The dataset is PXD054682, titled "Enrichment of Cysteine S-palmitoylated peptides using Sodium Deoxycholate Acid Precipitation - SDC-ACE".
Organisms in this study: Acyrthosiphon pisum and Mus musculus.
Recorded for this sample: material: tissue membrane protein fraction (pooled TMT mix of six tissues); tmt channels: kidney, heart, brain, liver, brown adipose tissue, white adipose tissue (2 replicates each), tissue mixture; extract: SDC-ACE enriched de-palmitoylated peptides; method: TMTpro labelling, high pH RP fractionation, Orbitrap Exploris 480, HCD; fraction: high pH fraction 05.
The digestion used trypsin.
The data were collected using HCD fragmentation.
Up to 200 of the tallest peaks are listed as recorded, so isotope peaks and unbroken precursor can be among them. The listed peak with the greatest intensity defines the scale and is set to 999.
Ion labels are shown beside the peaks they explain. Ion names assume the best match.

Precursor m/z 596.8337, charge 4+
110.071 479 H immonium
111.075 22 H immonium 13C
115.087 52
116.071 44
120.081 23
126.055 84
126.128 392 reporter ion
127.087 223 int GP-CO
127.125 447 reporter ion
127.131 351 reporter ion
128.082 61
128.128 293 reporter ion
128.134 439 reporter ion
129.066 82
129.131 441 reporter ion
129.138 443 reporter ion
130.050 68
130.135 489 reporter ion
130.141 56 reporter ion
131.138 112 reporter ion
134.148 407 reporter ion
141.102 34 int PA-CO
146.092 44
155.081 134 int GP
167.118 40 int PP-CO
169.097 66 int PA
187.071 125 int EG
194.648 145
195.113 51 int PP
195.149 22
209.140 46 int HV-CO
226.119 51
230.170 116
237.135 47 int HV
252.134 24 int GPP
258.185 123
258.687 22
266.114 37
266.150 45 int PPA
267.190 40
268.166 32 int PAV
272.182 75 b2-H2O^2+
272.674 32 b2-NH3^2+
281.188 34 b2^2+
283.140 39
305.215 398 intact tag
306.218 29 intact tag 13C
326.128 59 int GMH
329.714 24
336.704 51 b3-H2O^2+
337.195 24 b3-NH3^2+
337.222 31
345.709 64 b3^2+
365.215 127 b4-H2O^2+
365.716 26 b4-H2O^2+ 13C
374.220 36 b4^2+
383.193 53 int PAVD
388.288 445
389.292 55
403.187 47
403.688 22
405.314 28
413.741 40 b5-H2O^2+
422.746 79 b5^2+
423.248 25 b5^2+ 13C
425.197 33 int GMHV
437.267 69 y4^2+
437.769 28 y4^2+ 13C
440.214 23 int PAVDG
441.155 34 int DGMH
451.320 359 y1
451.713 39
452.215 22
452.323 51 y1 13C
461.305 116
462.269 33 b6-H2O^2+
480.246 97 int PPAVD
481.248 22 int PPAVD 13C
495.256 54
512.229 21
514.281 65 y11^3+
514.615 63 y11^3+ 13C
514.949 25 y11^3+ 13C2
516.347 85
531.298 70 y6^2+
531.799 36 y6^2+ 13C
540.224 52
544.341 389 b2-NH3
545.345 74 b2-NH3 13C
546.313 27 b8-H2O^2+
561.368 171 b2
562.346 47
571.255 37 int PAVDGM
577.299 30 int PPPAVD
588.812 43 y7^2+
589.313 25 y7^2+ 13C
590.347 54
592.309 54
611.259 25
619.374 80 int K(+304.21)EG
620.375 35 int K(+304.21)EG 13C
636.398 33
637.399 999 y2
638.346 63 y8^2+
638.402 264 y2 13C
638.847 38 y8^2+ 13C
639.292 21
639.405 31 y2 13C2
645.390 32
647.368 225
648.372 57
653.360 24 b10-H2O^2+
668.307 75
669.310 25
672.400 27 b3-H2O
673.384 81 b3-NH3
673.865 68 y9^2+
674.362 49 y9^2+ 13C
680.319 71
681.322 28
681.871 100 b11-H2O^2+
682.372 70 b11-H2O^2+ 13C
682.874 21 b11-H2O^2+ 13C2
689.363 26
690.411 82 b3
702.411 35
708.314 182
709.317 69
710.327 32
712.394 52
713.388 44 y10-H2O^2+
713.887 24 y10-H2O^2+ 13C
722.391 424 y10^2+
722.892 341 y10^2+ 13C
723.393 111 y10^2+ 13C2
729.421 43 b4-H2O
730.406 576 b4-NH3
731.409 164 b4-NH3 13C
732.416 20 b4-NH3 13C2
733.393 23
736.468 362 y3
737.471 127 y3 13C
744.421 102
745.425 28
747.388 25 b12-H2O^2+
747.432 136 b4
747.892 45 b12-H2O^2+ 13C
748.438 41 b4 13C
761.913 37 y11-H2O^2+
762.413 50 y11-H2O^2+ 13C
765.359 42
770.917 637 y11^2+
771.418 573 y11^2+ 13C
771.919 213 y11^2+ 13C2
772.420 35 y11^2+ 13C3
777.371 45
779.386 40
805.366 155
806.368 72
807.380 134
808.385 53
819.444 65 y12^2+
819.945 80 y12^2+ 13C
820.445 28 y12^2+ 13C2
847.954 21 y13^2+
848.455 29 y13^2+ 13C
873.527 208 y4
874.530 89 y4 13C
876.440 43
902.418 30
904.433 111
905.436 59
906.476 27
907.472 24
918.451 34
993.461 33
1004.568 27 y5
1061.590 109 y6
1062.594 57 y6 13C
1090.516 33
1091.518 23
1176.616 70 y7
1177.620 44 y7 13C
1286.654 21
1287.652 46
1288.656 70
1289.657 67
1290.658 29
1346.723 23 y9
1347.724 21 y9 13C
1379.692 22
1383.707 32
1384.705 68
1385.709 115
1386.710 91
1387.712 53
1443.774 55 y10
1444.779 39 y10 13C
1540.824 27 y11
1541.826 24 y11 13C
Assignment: QK(+304.21)EGPPPAVDGMHVWK(+304.21) - 99%
Modifications: a TMTpro tag on K2 and a TMTpro tag on K16 | Calculated mass: 2383.2968 Da | Mass error: +3.7 ppm | Explained intensity: 75% | Source protein: Prenylcysteine oxidase 1 (Pcyox1, Q9CQF9) | Protein positions: 391-406 | Taxon: Mus musculus | Observed mass: 2383.306 Da | Stretches of unproven order: Q1-K2